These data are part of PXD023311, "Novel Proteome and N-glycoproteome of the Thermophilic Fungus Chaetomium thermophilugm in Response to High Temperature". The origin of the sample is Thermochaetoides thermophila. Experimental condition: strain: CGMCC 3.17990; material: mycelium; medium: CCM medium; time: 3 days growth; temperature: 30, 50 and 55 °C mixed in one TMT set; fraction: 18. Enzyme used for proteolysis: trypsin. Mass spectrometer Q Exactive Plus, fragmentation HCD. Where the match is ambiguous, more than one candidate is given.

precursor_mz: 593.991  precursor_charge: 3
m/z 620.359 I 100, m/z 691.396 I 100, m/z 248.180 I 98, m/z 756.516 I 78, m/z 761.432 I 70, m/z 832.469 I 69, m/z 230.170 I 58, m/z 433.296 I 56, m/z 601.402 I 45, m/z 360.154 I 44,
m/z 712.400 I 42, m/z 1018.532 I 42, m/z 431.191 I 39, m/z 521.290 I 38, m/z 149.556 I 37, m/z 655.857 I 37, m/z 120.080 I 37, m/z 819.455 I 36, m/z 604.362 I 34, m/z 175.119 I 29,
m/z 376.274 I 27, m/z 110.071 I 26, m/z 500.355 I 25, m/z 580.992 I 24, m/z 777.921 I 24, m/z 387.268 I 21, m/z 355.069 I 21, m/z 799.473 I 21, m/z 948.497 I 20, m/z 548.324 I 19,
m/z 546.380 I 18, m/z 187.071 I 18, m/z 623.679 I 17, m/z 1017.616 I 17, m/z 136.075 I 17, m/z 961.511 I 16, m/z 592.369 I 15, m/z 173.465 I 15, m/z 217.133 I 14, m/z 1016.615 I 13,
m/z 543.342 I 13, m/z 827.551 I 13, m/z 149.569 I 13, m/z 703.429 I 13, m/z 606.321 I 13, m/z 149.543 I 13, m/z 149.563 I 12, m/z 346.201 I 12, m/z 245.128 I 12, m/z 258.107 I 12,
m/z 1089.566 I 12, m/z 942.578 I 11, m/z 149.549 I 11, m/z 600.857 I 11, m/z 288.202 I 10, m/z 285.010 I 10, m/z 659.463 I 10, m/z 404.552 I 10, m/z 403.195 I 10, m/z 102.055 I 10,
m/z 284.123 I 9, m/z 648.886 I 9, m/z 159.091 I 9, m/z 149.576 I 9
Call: [TMT6plex]-FSGVAAGEAC[Carbamidomethyl]TIVLR
ID confidence: almost certain
Next best: none in contention
Mods: a TMT 6/10/11-plex tag on the N-terminus and carbamidomethylation on C10; Chemical formula: C75[13C]4H131N20[15N]O23S; Theoretical neutral mass: 1778.9552 Da; Explained intensity: 43%; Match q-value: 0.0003; From protein: T-complex protein 1 subunit beta (CTHT_0000220, G0RXS5); Order not fixed by the main ion series: F1-G3
Annotation:
m/z 102.055: immonium E
m/z 120.080: immonium F
m/z 175.119: y1
m/z 230.170: whole tag
m/z 258.107: AGE internal
m/z 288.202: y2
m/z 387.268: y3
m/z 500.355: y4
m/z 521.290: b3
m/z 601.402: y5
m/z 620.359: b4
m/z 691.396: b5
m/z 761.432: y6
m/z 819.455: b7
m/z 832.469: y7
m/z 948.497: b8
m/z 961.511: y8
m/z 1018.532: y9
m/z 1089.566: y10